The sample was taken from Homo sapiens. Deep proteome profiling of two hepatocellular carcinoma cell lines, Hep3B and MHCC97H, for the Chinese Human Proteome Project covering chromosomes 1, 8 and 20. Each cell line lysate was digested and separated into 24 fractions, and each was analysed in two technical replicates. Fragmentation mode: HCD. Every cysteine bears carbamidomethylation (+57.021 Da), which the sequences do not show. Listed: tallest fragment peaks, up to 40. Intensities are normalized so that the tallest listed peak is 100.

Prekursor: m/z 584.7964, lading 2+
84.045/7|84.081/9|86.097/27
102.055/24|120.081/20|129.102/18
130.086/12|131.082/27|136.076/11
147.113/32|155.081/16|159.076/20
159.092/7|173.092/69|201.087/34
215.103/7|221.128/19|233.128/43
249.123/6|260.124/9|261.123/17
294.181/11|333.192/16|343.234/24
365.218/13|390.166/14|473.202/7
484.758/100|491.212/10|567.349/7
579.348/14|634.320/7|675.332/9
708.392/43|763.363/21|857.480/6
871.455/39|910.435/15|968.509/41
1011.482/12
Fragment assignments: 484.758 y8++, 173.092 a2, 233.128 int. PY-CO, 708.392 y6, 968.509 y8, 871.455 y7, 201.087 b2, 147.113 y1, 86.097 immonium L/I, 102.055 immonium E, 120.081 immonium F, 129.102 y1-H2O, 261.123 int. PY, 579.348 y5, 390.166 int. EPY, 365.218 y3, 130.086 y1-NH3, 294.181 y2, 136.076 immonium Y, 491.212 int. PYET, 675.332 int. PYETIA, 84.081 immonium K-NH3, 84.045 immonium E-H2O
Candidate: AEPYETIAFK
Est. probability: 99%
Calculated mass: 1167.5812 Da; Share of listed intensity explained: 73%; Backbone bonds with an ion: 7 of 9; Taxon: Homo sapiens; Order not fixed by the main ion series: A1-E2, T6-I7